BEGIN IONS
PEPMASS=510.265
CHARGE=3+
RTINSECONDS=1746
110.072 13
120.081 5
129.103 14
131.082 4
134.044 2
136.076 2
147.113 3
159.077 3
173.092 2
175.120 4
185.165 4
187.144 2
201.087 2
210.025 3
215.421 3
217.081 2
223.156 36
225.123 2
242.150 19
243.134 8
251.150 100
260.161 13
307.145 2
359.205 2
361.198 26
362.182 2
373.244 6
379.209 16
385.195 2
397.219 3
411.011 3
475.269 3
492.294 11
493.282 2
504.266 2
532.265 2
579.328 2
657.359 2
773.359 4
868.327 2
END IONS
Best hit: KISAQEVTEHVC(cam)K 0.65; else other 0.35
Measured neutral mass: 1527.773 Da
Assignments:
110.07: imm(H)
129.10: y1-H2O+
147.11: y1+
307.15: y2+
504.27: prec-H2O+++
657.36: b6+
773.36: y6+

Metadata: The sample was prepared from Ectocarpus siliculosus. Sample details: strain: Ec32; material: histones from isolated nuclei; extract: acid-extracted histones, SDS-PAGE gel band, protease digest. The digestion used trypsin. Spectra were acquired by HCD fragmentation; the instrument was Q Exactive HF-X.